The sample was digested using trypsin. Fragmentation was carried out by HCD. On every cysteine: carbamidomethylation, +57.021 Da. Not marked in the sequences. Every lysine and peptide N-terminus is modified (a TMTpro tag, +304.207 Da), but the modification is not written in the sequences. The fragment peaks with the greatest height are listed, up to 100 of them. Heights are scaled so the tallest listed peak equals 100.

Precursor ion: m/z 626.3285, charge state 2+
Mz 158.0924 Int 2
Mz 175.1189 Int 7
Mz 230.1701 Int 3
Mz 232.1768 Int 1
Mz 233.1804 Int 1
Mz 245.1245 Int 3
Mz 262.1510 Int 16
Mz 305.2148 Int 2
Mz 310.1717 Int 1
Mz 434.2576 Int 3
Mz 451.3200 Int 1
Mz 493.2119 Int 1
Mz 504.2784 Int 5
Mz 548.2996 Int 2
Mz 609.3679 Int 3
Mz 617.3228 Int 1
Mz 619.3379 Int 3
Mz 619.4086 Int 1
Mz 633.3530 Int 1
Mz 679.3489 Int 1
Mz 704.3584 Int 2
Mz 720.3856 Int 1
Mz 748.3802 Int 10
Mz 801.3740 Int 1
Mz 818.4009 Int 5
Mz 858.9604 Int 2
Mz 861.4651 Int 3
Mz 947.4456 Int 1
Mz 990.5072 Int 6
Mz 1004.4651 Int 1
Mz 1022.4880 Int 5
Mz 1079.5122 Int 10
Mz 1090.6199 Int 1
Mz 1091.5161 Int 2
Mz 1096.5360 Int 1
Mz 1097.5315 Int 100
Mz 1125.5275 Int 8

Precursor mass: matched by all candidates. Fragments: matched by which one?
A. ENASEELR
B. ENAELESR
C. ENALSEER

B, sequence ENAELESR. Matched b and y ions by option: 6 for A, 11 for B and 6 for C.

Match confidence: 99%
Annotated peaks:
| m/z | ion |
|---|---|
| 175.1189 | y1 |
| 262.1510 | y2 |
| 504.2784 | y4 |
| 704.3584 | y6 |
| 818.4009 | y7 |
| 434.2576 | b1 |
| 548.2996 | b2 |
| 619.3379 | b3 |
| 748.3802 | b4 |
| 861.4651 | b5 |
| 990.5072 | b6 |
| 158.0924 | y1-NH3 |
| 245.1245 | y2-NH3 |
| 801.3740 | y7-NH3 |
| 720.3856 | a4 |
| 617.3228 | parent-H2O^2+ |
| 305.2148 | intact tag |